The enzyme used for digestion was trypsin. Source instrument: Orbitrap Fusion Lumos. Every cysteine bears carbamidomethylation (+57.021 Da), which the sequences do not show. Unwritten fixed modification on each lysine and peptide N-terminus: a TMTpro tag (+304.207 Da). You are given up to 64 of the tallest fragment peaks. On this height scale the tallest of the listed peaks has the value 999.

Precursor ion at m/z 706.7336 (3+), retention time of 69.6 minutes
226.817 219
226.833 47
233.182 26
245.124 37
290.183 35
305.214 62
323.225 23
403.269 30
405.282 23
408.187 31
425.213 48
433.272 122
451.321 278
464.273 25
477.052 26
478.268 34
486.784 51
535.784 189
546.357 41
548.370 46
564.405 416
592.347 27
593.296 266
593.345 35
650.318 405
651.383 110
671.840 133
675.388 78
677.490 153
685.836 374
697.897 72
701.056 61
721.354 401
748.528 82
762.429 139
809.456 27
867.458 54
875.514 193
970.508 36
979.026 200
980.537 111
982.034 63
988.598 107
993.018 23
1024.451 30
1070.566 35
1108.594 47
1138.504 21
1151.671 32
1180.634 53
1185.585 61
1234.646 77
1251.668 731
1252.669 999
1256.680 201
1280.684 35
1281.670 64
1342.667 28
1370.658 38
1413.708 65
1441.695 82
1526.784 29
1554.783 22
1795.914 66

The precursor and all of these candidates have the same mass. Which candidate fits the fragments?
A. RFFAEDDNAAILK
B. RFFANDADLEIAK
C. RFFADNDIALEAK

Answer: A
Tally of matched b and y ions: 15 for A, 1 for B and 1 for C.

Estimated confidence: near certain, 99%
Annotated peaks: 305.214 [cleaved tag]; 451.321 [y1]; 478.268 [b5^2]; 535.784 [b6^2]; 564.405 [y2]; 593.296 [b7^2]; 650.318 [b8^2]; 677.490 [y3]; 685.836 [b9^2]; 701.056 [parent-NH3^3]; 721.354 [b10^2]; 748.528 [y4]; 809.456 [b4-NH3]; 1070.566 [b6]; 1185.585 [b7]; 1342.667 [a9]; 1370.658 [b9]; 1413.708 [a10]; 1441.695 [b10]; 1526.784 [a11]; 1554.783 [b11]
Likely interfering peptide: QLSELIYSR, charge 2, m/z 706.91; its peaks: 425.213 [y3]; 546.357 [b2]; 651.383 [y5]; 762.429 [b4]; 867.458 [y7]; 875.514 [b5]; 980.537 [y8]; 988.598 [b6]